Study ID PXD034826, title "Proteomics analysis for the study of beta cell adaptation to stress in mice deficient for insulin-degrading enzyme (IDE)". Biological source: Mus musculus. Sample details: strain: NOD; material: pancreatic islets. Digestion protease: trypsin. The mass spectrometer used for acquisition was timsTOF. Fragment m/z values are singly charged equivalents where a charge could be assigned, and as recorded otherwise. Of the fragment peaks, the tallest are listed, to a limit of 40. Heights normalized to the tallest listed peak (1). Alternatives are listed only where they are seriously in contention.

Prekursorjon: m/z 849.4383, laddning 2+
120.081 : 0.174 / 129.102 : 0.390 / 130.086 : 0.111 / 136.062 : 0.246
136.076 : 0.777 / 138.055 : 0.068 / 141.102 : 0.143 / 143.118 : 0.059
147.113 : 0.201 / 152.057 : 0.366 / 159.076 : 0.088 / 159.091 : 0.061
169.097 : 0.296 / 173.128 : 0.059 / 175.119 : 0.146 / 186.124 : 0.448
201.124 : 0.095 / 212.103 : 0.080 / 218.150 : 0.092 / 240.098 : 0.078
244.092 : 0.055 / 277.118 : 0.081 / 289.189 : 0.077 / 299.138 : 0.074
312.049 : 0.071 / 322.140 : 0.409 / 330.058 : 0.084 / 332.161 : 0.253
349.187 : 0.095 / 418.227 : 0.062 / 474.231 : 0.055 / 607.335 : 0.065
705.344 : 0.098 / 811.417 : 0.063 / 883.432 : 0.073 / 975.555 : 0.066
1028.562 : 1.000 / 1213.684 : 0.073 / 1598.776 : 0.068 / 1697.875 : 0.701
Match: SAYYK[Carbamidomethyl]PLLSAEEAAK
How sure: high, 90%
PTMs: carbamidomethylation on K5; Formula: C77H120N18O25; Explained intensity: 58%; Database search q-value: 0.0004; Species: Mus musculus; Neutral mass: 1696.862 Da; Stretches of unproven order: S1-A2, P6-L8, S9-E11
Peak identities: 129.102 [y1-H2O]; 130.086 [y1-NH3]; 136.076 [Y immonium]; 147.113 [y1]; 159.076 [b2]; 201.124 [y2-NH3]; 218.150 [y2]; 289.189 [y3]; 322.140 [b3]; 349.187 [internal YK[Carbamidomethyl]]; 418.227 [y4]; 607.335 [y11^2]; 705.344 [y7]; 1028.562 [y10]; 1213.684 [y11]; 1697.875 [p]